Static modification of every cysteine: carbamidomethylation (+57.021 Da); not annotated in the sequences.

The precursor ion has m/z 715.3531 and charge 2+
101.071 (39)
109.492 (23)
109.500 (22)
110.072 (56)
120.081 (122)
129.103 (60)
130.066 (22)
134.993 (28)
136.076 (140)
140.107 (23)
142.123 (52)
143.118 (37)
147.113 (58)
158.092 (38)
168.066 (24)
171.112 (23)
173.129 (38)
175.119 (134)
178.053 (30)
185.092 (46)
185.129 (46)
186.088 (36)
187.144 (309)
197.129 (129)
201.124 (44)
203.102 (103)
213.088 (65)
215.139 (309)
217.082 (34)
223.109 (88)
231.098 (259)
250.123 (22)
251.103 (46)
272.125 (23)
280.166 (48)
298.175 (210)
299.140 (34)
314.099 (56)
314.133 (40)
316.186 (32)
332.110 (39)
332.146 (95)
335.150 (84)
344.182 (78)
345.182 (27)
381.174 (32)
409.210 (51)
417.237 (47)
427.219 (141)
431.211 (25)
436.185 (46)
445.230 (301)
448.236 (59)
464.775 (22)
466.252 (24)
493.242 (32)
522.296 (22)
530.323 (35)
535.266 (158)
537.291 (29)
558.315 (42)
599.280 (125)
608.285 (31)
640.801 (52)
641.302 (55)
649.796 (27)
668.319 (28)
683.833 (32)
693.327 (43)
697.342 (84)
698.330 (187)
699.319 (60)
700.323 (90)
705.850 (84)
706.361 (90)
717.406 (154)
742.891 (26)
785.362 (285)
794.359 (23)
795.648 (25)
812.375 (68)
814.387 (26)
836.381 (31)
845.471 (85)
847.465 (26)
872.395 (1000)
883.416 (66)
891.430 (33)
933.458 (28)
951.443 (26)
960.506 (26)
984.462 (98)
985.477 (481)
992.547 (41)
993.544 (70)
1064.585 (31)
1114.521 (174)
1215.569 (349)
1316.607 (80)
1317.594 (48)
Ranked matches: {"ITTEISSYSICR": "very high"}
Monoisotopic mass: 1428.6919 Da; Mass error: -0.2 ppm; Intensity explained: 68%; Bond coverage: 11 of 11; Neutral mass: 1428.692 Da; Stretches of unproven order: none
Interpreted peaks: 872.395 [y7], 985.477 [y8], 1215.569 [y10], 215.139 [b2], 187.144 [a2], 445.230 [b4], 785.362 [y6], 231.098 [internal TE], 298.175 [b3-H2O], 698.330 [y5], 1114.521 [y9], 535.266 [y4], 427.219 [b4-H2O], 136.076 [imm Y], 175.119 [y1], 197.129 [b2-H2O], 599.280 [y10-H2O++], 203.102 [internal TT], 332.146 [internal TTE], 223.109 [internal SY-CO], 335.150 [y2], 1316.607 [y11], 344.182 [internal TEI], 213.088 [internal TE-H2O], 448.236 [y3], 417.237 [a4], 251.103 [internal SY], 185.092 [internal TT-H2O], 201.124 [internal IS], 558.315 [b5], 314.133 [internal TTE-H2O], 173.129 [internal IS-CO], 158.092 [y1-NH3], 530.323 [a5], 316.186 [b3], 493.242 [y8++], 608.285 [y10++], 431.211 [y3-NH3]

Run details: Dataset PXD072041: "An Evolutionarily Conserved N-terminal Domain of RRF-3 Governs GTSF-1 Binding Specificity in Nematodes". Species listed for the study: Caenorhabditis briggsae and Pristionchus pacificus. Sample details: material: whole animals (gravid adults); genotype: wild type; treatment: IgG control (rabbit IgG); time: adult; extract: immunoprecipitation. Cleavage enzyme: trypsin. Setup: Q Exactive Plus, HCD.